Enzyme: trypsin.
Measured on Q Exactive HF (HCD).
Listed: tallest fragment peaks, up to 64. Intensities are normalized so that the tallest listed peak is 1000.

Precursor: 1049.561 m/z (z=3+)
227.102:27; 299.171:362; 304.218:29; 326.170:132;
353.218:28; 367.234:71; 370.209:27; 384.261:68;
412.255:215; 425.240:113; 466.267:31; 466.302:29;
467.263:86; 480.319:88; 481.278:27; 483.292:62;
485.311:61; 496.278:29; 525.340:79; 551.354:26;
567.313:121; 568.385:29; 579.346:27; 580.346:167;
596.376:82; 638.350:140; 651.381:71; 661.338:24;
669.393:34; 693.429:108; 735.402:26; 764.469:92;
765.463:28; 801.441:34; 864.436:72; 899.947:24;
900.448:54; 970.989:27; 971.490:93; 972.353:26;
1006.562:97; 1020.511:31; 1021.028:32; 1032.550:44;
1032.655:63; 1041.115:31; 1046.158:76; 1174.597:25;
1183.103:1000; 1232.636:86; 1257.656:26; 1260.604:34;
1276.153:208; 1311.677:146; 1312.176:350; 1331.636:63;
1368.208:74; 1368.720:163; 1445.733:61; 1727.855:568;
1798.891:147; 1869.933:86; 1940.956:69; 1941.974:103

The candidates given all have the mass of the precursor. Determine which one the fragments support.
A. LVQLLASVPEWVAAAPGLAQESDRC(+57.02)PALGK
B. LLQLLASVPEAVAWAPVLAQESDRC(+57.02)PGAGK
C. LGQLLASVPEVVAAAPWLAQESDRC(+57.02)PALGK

Answer: C
Number of matched b and y ions: 4 for A, 0 for B and 21 for C.

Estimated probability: 0.99
What each peak is: {"int(PE)": 227.10, "b3": 299.17, "int(VPE)": 326.17, "a4": 384.26, "b4": 412.26, "int(VPEV)": 425.24, "y5": 485.31, "int(PEVVA)": 496.28, "b5": 525.34, "int(PEVVAA)": 567.31, "a6": 568.39, "b6-NH3": 579.35, "b6": 596.38, "b8-H2O": 764.47, "y7": 801.44, "y15 2+": 864.44, "y16 2+": 899.95, "y18 2+": 970.99, "y19 2+": 1020.51, "y22-NH3 2+": 1174.60, "y22 2+": 1183.10, "y23 2+": 1232.64, "y11": 1260.60, "y24 2+": 1276.15, "y25 2+": 1311.68, "y25 2+ M+1": 1312.18, "y12": 1331.64, "y26 2+": 1368.21, "y26 2+ M+1": 1368.72, "y15": 1727.86, "y16": 1798.89, "y17": 1869.93, "y18": 1940.96, "y18 M+1": 1941.97}